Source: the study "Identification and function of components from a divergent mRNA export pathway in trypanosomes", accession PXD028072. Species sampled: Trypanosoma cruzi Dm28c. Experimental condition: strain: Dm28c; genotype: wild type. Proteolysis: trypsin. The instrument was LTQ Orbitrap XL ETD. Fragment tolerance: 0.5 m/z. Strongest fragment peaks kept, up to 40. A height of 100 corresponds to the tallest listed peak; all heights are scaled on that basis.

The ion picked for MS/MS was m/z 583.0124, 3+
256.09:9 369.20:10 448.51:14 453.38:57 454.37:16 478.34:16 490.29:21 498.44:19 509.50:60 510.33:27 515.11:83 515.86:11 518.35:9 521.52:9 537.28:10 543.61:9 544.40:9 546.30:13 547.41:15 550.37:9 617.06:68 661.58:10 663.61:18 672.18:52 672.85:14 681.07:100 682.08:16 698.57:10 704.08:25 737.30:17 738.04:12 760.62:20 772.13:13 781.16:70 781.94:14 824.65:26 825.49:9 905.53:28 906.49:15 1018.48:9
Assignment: VSSIQTILPALNHVVR
Est. probability: 99%
Molecular formula: C78H135N23O22; Calculated monoisotopic mass: 1746.0152 Da; Error: +0.1 ppm; Matched intensity: 55%; Bonds covered: 6 of 15; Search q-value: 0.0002; Neutral mass: 1746.015 Da; Order not shown by the fragments: S3-I4, T6-I7, P9-R16
Ion assignments:
ion	m/z
b3-H2O or y2-H2O	256.09
b4-H2O or y6²⁺	369.20
y8²⁺	453.38
y9²⁺	509.50
b5	515.11
y11²⁺	617.06
y12²⁺	681.07
y14²⁺	781.16
y15²⁺	824.65
y8	905.53
y8 M+1	906.49
y9	1018.48